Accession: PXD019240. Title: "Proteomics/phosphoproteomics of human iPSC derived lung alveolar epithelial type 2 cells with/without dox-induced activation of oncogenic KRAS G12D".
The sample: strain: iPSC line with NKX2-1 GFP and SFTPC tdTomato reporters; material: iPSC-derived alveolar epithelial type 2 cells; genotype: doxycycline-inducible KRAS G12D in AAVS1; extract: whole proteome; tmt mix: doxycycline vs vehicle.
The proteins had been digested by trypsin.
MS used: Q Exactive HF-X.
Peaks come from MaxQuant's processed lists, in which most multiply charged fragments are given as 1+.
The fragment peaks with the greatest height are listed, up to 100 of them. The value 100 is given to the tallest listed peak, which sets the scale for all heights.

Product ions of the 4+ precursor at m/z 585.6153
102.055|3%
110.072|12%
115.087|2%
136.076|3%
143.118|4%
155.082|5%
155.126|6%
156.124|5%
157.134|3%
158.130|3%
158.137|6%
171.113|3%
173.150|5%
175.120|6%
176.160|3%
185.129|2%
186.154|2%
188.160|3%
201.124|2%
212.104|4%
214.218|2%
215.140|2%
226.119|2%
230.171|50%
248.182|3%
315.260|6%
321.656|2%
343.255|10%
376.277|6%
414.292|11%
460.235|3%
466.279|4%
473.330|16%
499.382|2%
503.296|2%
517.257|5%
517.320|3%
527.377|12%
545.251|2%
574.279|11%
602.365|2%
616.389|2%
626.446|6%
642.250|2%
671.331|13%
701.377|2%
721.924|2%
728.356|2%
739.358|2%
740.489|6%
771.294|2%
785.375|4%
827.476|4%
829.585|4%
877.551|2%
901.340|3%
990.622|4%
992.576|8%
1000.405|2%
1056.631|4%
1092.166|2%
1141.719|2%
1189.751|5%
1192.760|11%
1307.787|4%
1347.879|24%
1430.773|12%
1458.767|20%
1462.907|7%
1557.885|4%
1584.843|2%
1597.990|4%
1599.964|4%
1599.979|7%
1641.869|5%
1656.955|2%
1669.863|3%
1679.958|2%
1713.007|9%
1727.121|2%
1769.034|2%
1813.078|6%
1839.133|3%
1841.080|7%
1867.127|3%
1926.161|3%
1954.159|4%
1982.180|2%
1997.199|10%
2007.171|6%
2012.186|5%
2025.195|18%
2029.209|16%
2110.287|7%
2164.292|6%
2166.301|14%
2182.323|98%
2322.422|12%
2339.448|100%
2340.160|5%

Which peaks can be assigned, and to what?
2339.448	precursor
230.171	intact tag
1347.879	y5
473.330	y2
110.072	immonium H
527.377	b3
414.292	b2
1997.199	y11
343.255	b1
992.576	b7
1462.907	y6
1813.078	y9
740.489	b5
315.260	a1
376.277	y1
626.446	b4
990.622	y4
1599.964	y7
1926.161	y10
1867.127	b10
1839.133	a10
499.382	a3
877.551	b6

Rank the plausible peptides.
[+229.1629]-IAIVNHDK[+229.1629]C[+57.0215]K[+229.1629]PK[+229.1629] (prob. 99%)

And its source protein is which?
ATP-binding cassette sub-family E member 1 (ABCE1, P61221), residues 8 to 19.